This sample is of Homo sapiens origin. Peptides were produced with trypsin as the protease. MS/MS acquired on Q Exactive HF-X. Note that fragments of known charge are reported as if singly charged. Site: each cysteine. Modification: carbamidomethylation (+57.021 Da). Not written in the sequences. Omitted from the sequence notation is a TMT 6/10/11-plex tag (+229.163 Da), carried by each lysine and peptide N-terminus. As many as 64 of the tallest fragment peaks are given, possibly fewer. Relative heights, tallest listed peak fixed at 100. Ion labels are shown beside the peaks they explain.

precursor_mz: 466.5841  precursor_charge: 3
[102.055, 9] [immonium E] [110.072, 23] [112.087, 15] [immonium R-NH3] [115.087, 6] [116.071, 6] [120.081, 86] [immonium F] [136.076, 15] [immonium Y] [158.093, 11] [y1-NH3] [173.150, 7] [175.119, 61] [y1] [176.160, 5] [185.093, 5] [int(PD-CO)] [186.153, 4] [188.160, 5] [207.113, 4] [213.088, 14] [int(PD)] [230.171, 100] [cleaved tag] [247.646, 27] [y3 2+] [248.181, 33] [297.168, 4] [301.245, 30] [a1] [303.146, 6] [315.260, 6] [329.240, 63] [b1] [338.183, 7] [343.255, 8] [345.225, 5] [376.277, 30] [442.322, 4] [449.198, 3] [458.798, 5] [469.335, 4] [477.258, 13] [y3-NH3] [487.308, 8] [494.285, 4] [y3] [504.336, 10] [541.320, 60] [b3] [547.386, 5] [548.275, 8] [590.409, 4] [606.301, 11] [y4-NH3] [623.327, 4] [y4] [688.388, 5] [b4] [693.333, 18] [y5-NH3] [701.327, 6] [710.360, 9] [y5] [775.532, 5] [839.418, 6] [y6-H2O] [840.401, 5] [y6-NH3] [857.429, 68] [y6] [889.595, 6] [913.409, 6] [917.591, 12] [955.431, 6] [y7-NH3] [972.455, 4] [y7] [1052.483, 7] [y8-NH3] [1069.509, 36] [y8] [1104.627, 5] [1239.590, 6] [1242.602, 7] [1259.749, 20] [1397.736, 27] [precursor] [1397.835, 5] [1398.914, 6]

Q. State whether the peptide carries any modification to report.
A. No, none.

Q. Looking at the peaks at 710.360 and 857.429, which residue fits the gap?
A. Peak-to-peak difference 147.069; matches phenylalanine (F), residue mass 147.068.

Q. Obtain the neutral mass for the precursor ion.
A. With 1.00728 as the proton mass, (m/z − 1.00728) × 3 = 1396.730 Da.

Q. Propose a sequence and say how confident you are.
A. VPDFSEYRR (confidence 99%)

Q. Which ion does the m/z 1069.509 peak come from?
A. That's y8 at m/z 1069.509, in other words the last 8 residues (PDFSEYRR), charge 1+.

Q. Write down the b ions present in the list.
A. b1, b3 and b4.

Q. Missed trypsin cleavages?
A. Yes, 1: after R8.

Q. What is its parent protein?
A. Putative cytochrome b-c1 complex subunit Rieske-like protein 1 (UQCRFS1P1, P0C7P4), residues 94 to 102 (not unique: other genes encoding it, 1).